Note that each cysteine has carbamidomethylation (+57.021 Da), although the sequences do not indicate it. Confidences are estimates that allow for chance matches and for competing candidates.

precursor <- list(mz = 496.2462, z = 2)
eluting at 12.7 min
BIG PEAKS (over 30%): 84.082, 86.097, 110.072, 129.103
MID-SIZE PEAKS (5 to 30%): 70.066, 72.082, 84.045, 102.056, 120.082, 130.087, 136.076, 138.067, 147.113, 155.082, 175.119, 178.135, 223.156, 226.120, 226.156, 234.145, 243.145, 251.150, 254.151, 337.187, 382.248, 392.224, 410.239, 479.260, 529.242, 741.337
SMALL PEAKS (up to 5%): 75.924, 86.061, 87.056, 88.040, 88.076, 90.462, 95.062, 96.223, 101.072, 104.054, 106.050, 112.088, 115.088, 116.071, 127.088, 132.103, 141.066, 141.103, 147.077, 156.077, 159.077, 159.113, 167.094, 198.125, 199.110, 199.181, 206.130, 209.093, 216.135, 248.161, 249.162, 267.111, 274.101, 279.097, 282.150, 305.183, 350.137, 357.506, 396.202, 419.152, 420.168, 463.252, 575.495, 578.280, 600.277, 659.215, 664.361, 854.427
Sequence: HLYDASASK (99%)
Chemical formula: C43H66N12O15
Calculated monoisotopic mass: 990.4771 Da
Error: +0.8 ppm
Explained intensity: 63%
Bonds covered: 8 of 8
Protein: Plasmepsin IV (PMIV, Q8IM16)
Protein positions: 177-185
Species: Plasmodium falciparum
Measured neutral mass: 990.478 Da
Stretches of unproven order: none
Ion assignments:
147.113  y1+
234.145  y2+
305.183  y3+
463.252  y5+
578.280  y6+
741.337  y7+
854.427  y8+
251.150  b2+
529.242  b4+
600.277  b5+
129.103  y1-H2O+
130.087  y1-NH3+
216.135  y2-H2O+
396.202  b3-H2O+
223.156  a2+
141.066  int(AS-H2O)
159.077  int(AS)
279.097  int(YD)
350.137  int(YDA)
84.082  K-NH3 immonium
86.097  L/I immonium
88.040  D immonium
110.072  H immonium
136.076  Y immonium

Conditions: The origin of the sample is Plasmodium falciparum 3D7. Enzyme: trypsin. How were the spectra acquired? On Q Exactive HF, using HCD.